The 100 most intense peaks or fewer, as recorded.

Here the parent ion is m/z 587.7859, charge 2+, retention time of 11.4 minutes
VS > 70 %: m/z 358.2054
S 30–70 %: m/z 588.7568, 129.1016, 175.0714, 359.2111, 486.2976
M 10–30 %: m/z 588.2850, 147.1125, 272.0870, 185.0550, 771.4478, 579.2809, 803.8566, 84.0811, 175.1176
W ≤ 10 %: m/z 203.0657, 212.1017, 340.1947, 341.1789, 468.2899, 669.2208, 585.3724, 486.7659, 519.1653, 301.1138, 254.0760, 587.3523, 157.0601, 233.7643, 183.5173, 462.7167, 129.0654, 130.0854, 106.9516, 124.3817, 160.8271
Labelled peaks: [(84.08, "immonium K-NH3"), (129.10, "y1-H2O"), (130.09, "y1-NH3"), (147.11, "y1"), (175.07, "a2"), (185.06, "b2-H2O"), (203.07, "b2"), (212.10, "PN internal"), (272.09, "b3-H2O"), (301.11, "NDA internal"), (340.19, "y3-H2O"), (341.18, "y3-NH3"), (358.21, "y3"), (359.21, "y3 isotope"), (468.29, "y4-H2O"), (486.30, "y4"), (486.77, "y9(2+)"), (519.17, "b5"), (579.28, "parent-NH3(2+)"), (585.37, "y5"), (771.45, "y7")]
Proposed peptide: DSSNDAVKPNK
Estimated probability: 0.99
Modifications: none
Intensity explained: 70%
Cleavages seen: 7 of 10
Species: Saccharomyces cerevisiae
Measured neutral mass: 1173.557 Da

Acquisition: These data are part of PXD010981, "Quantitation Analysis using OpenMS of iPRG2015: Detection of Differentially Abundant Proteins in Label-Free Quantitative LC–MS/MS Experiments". This one is from Saccharomyces cerevisiae. The sample: strain: S288c (ATCC 204508); material: tryptic digest of whole cells with spiked-in protein digests; spike-in mixture: sample 1. The peptides result from digestion with trypsin. MS instrument: Q Exactive | fragmentation: HCD.